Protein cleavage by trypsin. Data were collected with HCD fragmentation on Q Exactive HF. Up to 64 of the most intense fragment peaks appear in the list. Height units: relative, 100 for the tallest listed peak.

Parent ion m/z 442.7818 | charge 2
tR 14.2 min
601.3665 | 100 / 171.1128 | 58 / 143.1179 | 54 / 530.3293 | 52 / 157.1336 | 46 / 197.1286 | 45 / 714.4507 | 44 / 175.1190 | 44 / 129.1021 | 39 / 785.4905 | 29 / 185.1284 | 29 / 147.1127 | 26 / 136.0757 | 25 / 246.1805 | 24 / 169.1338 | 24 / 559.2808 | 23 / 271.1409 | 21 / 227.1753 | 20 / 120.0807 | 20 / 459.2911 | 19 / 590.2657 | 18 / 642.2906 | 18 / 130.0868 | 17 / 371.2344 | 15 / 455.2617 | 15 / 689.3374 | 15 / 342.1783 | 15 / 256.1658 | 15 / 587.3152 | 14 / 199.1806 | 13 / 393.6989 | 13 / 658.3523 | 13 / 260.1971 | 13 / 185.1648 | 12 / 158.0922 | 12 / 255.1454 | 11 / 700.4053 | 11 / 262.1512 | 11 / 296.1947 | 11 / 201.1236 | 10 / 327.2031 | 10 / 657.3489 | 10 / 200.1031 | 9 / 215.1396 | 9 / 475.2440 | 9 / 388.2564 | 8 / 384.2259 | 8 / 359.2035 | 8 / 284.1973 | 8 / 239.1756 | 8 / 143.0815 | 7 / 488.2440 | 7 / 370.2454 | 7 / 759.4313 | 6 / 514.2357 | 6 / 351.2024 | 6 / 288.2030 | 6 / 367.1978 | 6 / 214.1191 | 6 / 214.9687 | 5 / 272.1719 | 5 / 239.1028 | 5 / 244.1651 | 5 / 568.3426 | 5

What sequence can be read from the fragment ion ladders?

The precursor is at m/z 442.7818, its charge is 2+, and its neutral mass is 883.549 Da.

Stepping through the y ions from the C-terminus, beginning from water plus a proton (19.018):
y1 147.1127: +128.0949 = K
y2 260.1971: +113.0844 = L/I
y3 388.2564: +128.0593 = Q
y4 459.2911: +71.0347 = A
y5 530.3293: +71.0382 = A
y6 601.3665: +71.0372 = A
y7 714.4507: +113.0842 = L/I
y8 785.4905: +71.0398 = A
Last y ion to whole peptide (MH+): 99.07 = V

b series, read from the N-terminus, beginning at a proton (1.007):
b2 171.1128: +170.1055 = a gap consistent with A + V, or G + L/I
b3 284.1973: +113.0845 = L/I

Matched peptide: VAIAAAQLK. Calculated mass: 883.549 Da. The steps do not tell L from I, so the letters chosen there are not shown by the ladders.

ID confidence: 99%
Matched peaks: 147.1127 (y1); 260.1971 (y2); 388.2564 (y3); 459.2911 (y4); 530.3293 (y5); 601.3665 (y6); 714.4507 (y7); 785.4905 (y8); 171.1128 (b2); 284.1973 (b3); 129.1021 (y1-18); 130.0868 (y1-17); 370.2454 (y3-18); 143.1179 (a2); 214.1191 (int AAA); 256.1658 (int AIA); 271.1409 (int AAQ); 327.2031 (int AIAA); 342.1783 (int AAAQ); 384.2259 (int AAQL)